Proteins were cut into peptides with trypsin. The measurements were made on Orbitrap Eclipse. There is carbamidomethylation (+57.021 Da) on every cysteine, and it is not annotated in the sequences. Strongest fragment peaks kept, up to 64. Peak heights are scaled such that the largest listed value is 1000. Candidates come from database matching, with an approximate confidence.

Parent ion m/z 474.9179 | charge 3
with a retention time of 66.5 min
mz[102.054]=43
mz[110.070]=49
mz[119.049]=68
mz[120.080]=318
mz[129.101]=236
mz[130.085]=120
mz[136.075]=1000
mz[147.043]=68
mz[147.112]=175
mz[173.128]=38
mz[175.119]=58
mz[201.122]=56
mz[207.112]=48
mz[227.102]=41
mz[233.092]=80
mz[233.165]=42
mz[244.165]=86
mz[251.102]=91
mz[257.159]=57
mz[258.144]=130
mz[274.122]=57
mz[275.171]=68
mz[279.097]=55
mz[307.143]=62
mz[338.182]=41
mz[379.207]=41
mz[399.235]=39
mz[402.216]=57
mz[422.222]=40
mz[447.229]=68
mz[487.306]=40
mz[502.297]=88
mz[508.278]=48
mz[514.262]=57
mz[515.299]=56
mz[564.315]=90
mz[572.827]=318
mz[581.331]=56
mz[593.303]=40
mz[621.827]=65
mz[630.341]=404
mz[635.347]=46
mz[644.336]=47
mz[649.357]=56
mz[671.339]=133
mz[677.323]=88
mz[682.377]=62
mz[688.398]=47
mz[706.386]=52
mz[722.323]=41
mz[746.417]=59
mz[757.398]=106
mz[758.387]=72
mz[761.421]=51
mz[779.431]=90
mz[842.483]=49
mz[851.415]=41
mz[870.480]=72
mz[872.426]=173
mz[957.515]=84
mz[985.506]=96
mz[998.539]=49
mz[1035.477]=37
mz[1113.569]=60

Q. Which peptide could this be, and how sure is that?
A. YDLREPFNLQK, 99%

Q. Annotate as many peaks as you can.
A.
  102.05 imm. E
  120.08 imm. F
  129.10 y1-H2O
  130.09 y1-NH3
  136.08 imm. Y
  147.11 y1
  227.10 internal EP
  251.10 a2
  257.16 y2-H2O
  258.14 y2-NH3
  275.17 y2
  279.10 b2
  399.24 internal LRE
  502.30 y4
  514.26 internal DLRE
  564.32 y9-NH3(2+)
  572.83 y9(2+)
  621.83 y10-NH3(2+)
  630.34 y10(2+)
  649.36 y5
  677.32 b5
  746.42 y6
  1035.48 b8

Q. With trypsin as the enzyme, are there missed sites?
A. The missed-cleavage count is 1, with no cut after R4.

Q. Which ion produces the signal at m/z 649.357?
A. m/z 649.357 represents y5, namely the last 5 residues (FNLQK), charge 1+.

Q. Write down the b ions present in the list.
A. b2, b5 and b8.

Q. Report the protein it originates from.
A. CAAX prenyl protease 2/Lysostaphin resistance protein A-like domain-containing protein (KIW84_043986, A0A9D4XGP5, Pisum sativum), residues 165 to 175.